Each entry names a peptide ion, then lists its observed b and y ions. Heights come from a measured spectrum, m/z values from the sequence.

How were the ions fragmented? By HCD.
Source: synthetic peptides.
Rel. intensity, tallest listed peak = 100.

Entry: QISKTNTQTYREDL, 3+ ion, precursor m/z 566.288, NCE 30
796.384 ... 100 y6
695.336 ... 50 y5
728.357 ... 48 y12++
924.442 ... 22 y7
132.102 ... 20 y1
532.273 ... 16 y4
784.899 ... 8 y13++
1240.580 ... 8 y10
242.150 ... 6 b2
398.695 ... 6 y6++
684.841 ... 6 y11++
773.415 ... 6 b7
783.381 ... 6 b13++
247.129 ... 4 y2
661.347 ... 4 b11++
725.868 ... 4 b12++
1025.490 ... 4 y8
1139.533 ... 4 y9
513.249 ... 2 y8++

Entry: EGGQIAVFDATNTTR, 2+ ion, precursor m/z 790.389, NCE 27
925.437 ... 100 y8
1095.543 ... 95 y10
1024.506 ... 62 y9
372.151 ... 37 b4
778.369 ... 33 y7
1208.627 ... 24 y11
663.342 ... 22 y6
485.235 ... 20 b5
556.273 ... 20 b6
655.341 ... 13 b7
592.305 ... 10 y5
491.257 ... 7 y4
377.214 ... 4 y3
175.119 ... 3 y1
276.167 ... 3 y2
802.409 ... 3 b8
187.071 ... 2 b2
244.093 ... 2 b3

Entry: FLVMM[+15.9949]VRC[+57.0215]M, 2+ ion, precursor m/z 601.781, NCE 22
942.403 ... 100 y7
261.160 ... 75 b2
843.334 ... 74 y6
471.705 ... 33 y7++
712.294 ... 30 y5
360.228 ... 27 b3
565.258 ... 13 y4
893.474 ... 12 b7
466.190 ... 11 y3
310.089 ... 8 y2
528.247 ... 8 y8++
422.171 ... 7 y6++
527.256 ... 7 b8++
638.304 ... 7 b5
1055.487 ... 6 y8
491.269 ... 4 b4
737.372 ... 4 b6
1053.504 ... 3 b8
150.058 ... 1 y1

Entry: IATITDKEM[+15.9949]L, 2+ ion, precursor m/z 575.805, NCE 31
752.349 ... 100 y6
185.128 ... 46 b2
966.481 ... 44 y8
286.176 ... 25 b3
865.434 ... 22 y7
651.302 ... 21 y5
1037.518 ... 21 y9
510.258 ... 17 b9++
536.275 ... 10 y4
1019.508 ... 6 b9
132.102 ... 4 y1
279.137 ... 4 y2

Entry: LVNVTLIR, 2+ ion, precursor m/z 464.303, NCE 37
715.446 ... 100 y6
502.335 ... 34 y4
175.119 ... 22 y1
601.403 ... 20 y5
213.160 ... 17 b2
814.515 ... 13 y7
401.287 ... 8 y3
327.203 ... 7 b3
288.203 ... 5 y2